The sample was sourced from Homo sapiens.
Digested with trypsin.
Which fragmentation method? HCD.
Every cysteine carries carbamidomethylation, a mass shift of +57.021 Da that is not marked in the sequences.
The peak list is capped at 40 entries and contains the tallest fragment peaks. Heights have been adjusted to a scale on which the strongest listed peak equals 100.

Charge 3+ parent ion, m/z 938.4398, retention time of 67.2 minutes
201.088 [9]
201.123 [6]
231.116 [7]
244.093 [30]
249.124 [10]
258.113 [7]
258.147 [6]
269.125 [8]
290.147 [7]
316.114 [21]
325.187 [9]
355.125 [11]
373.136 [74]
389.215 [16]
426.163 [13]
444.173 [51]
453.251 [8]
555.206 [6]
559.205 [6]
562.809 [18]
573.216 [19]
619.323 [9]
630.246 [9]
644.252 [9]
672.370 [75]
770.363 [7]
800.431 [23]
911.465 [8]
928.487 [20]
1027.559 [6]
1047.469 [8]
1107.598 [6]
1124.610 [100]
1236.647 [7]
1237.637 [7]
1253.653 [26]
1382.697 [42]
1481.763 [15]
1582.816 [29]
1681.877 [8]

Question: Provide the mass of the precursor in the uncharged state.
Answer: Applying (m/z − 1.00728) × 3 yields 2812.298 Da.

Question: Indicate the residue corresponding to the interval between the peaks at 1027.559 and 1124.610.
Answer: The gap amounts to 97.051; the matching residue is proline (P) at residue mass 97.053.

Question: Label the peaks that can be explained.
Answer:
- y2, 290.147
- y3, 389.215
- y6, 672.370
- y7, 800.431
- y8, 928.487
- y9, 1027.559
- y10, 1124.610
- y10++, 562.809
- y11, 1253.653
- y12, 1382.697
- y13, 1481.763
- y14, 1582.816
- y15, 1681.877
- b2, 201.088
- b3, 316.114
- b4, 373.136
- b5, 444.173
- b6, 573.216
- b7, 644.252
- y8-NH3, 911.465
- b4-H2O, 355.125
- b5-H2O, 426.163
- b6-H2O, 555.206
- internal VT, 201.123
- internal ADG, 244.093
- internal PVQ, 325.187

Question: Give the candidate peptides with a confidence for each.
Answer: [+42.0106]-SADGAEADGSTQVTVEEPVQQPSVVDR - secure